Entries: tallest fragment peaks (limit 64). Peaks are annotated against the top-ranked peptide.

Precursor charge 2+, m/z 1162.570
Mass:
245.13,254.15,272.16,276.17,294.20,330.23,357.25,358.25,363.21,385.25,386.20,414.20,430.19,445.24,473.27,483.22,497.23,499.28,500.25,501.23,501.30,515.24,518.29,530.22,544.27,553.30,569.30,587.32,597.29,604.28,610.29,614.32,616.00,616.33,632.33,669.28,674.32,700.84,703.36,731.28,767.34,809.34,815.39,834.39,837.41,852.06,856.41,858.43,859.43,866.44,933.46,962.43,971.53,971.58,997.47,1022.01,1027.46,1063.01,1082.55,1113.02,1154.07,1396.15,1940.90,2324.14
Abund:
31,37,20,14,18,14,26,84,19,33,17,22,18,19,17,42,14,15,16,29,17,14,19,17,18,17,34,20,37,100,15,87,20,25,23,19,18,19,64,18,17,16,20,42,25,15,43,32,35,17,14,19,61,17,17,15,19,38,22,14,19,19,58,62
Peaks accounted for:
254.15 b3-H2O
272.16 b3
276.17 y2-H2O
385.25 b4
499.28 b5
597.29 b6-NH3
604.28 y4
614.32 b6
703.36 y5
834.39 y6
858.43 b8
859.43 b8 13C
933.46 y7-CH4SO
971.53 b9
997.47 y7
1113.02 y18++
1154.07 precursor-NH3++
2324.14 precursor
Best match: VTAINDPFIDLQYMVYM(+15.99)FK 0.99
Modified residues: oxidation on M17; Formula: C109H162N22O30S2; Cleavages seen: 11 of 18; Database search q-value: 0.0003; Precursor neutral mass: 2323.125 Da; Stretches of unproven order: T2-A3, P7-F8, D10-Q12, Y16-K19

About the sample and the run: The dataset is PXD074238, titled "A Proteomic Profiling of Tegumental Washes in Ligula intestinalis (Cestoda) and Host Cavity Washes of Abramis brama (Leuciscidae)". Sample conditions: extract: PBS wash with protease inhibitors. Digestion of the proteins employed trypsin. Measurements were performed with timsTOF Pro as the instrument.